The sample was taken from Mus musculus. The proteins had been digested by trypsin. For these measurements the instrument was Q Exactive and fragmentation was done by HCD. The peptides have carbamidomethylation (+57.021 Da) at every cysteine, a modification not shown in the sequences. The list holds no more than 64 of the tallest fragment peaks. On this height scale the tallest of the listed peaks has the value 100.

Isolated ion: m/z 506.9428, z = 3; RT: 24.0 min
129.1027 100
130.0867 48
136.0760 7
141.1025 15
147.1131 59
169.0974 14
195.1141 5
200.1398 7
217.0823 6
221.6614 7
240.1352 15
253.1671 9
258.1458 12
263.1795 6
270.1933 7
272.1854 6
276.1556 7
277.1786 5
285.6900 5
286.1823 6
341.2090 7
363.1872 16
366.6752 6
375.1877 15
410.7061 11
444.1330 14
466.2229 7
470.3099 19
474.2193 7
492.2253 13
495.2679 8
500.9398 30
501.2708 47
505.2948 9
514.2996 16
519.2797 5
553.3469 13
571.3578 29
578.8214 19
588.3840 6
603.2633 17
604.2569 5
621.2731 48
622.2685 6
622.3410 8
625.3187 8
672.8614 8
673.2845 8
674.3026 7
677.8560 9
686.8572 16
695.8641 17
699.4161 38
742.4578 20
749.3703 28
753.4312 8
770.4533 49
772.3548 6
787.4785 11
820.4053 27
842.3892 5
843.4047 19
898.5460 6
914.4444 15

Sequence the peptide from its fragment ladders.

Precursor: m/z 506.9428; charge: 3+; neutral mass: 1517.807 Da.

y series, C-terminal residue first, counted from water plus a proton (19.018):
y1 147.1131: +128.0953 = K
y2 276.1556: +129.0425 = E
y3 363.1872: +87.0316 = S
y5 621.2731: +258.0859 = a mass that would fit E + E
y6 749.3703: +128.0972 = K
y7 820.4053: +71.0350 = A
From the final y ion to the whole peptide (MH+): 698.41 = a gap of unknown composition

b series, N-terminal end first, starting from the mass of a proton (1.007):
b2 270.1933: +269.1860 = possibly L/I + R (order not shown)
b4 470.3099: +200.1166 = possibly L/I + S, or T + V (order not shown)
b5 571.3578: +101.0479 = T
b6 699.4161: +128.0583 = Q
b7 770.4533: +71.0372 = A
b8 898.5460: +128.0927 = K

These singly charged ions give only part of the sequence: [269.1860 Da][200.1166 Da]TQAK[258.0859 Da]SEK.

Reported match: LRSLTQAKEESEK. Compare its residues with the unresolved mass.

269.1860: LR, 269.185 by calculation
200.1166: SL, 200.116 by calculation
258.0859: EE, 258.085 by calculation
Whole peptide: calculated 1517.805 Da, measured 1517.807.

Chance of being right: 99%
Annotation: 129.1027 y1-H2O; 147.1131 y1; 770.4533 b7; 130.0867 y1-NH3; 621.2731 y5; 501.2708 prec-NH3^3; 699.4161 b6; 500.9398 prec-H2O^3; 571.3578 b5; 749.3703 y6; 820.4053 y7; 742.4578 a7; 470.3099 b4; 578.8214 b10^2; 603.2633 y5-H2O; 686.8572 b12^2; 514.2996 b9^2; 363.1872 y3; 375.1877 y6^2; 553.3469 b5-H2O; 258.1458 y2-H2O; 410.7061 y7^2; 253.1671 b2-NH3; 505.2948 b9-H2O^2; 677.8560 b12-H2O^2; 625.3187 y11^2; 622.3410 b11^2; 753.4312 b7-NH3; 341.2090 b6-H2O^2; 276.1556 y2; 474.2193 y4-H2O; 466.2229 y8-NH3^2; 200.1398 AK internal; 270.1933 b2; 286.1823 b5^2; 366.6752 y6-NH3^2; 217.0823 ES internal; 898.5460 b8; 277.1786 b5-H2O^2